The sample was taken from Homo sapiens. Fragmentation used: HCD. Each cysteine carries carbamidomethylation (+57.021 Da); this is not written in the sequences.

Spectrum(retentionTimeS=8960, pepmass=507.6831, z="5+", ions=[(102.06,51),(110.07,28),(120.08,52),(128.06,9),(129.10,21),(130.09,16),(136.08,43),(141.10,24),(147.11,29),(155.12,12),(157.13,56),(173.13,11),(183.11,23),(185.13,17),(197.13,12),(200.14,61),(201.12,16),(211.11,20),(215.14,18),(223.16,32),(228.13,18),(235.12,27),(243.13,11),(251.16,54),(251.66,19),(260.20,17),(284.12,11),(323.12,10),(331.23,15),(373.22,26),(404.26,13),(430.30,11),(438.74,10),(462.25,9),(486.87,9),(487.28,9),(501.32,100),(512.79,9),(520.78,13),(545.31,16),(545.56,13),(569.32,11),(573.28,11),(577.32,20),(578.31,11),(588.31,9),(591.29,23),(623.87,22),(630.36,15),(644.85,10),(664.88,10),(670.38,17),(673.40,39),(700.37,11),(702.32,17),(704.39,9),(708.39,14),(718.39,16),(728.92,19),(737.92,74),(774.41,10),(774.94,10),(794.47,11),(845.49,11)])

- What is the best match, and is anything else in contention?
  - NLEPHVQEIEVSRLFLEPTRK, 99%

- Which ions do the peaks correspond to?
  102.06  imm E
110.07  imm H
120.08  imm F
129.10  y1-H2O
130.09  y1-NH3
147.11  y1
200.14  a2
211.11  b2-NH3
215.14  internal LE-CO
228.13  b2
235.12  internal PH
243.13  internal LE
404.26  y3
462.25  internal PHVQ
501.32  y4
573.28  b5-H2O
591.29  b5
623.87  y10^2
630.36  y5
664.88  y11-NH3^2
673.40  y11^2
728.92  y12-H2O^2
737.92  y12^2
794.47  y13^2

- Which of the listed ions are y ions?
  y1, y3, y4, y5, y10, y11, y12 and y13.

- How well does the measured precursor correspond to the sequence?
  The error is +5.5 ppm relative to the theoretical m/z of 507.6803.